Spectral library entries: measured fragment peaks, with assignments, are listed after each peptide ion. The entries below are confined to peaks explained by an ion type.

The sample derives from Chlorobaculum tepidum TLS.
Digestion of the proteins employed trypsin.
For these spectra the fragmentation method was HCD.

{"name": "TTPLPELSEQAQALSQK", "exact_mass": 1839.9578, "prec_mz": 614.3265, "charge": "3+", "mz": [185.091, 203.102, 257.160, 258.145, 275.171, 282.144, 340.186, 345.140, 362.204, 413.241, 427.219, 437.239, 475.288, 546.326, 550.323, 637.356, 657.358, 674.383, 714.866, 745.420, 856.457, 873.478, 1002.521, 1089.552], "intensity": [13, 58, 14, 22, 22, 14, 64, 15, 100, 20, 11, 36, 31, 69, 21, 15, 35, 52, 19, 76, 17, 35, 19, 40], "annotation": ["b_2-H2O", "b_2", "y_2-H2O", "y_2-NH3", "y_2", "b_3-H2O", "int. LPE", "int. SEQ", "y_3", "b_4", "int. PELS", "y_8²⁺", "y_4", "y_5", "int. PLPEL", "int. PLPELS", "y_6-NH3", "y_6", "y_13²⁺", "y_7", "y_8-NH3", "y_8", "y_9", "y_10"]}
ID confidence: very high, 99%